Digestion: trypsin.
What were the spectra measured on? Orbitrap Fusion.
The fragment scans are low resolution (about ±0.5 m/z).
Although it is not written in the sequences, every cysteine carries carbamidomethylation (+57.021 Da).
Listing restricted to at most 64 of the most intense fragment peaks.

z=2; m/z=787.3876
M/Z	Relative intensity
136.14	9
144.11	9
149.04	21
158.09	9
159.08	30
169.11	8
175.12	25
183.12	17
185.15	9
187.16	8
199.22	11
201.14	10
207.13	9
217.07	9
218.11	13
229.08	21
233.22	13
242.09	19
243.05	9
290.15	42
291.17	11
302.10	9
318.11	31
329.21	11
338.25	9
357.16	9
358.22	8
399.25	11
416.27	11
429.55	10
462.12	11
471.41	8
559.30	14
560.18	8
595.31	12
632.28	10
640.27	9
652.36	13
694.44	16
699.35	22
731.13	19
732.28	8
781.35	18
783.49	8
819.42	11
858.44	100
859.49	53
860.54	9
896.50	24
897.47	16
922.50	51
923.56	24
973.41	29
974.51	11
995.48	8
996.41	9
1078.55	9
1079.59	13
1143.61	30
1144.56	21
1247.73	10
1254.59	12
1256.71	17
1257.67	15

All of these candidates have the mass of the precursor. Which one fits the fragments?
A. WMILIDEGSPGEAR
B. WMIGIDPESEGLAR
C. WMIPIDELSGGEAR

B - WMIGIDPESEGLAR.

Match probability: 0.99
Peak annotations: y8 858.44 | y8 iso1 859.49 | a2 290.15 | b2 318.11 | y11 1143.61 | y9 973.41 | y1 175.12 | y11 iso1 1144.56 | y12 1256.71 | y13(2+) 694.44 | y12 iso1 1257.67 | y4 416.27 | y9 iso1 974.51 | y4-17 399.25 | y6 632.28 | y1-17 158.09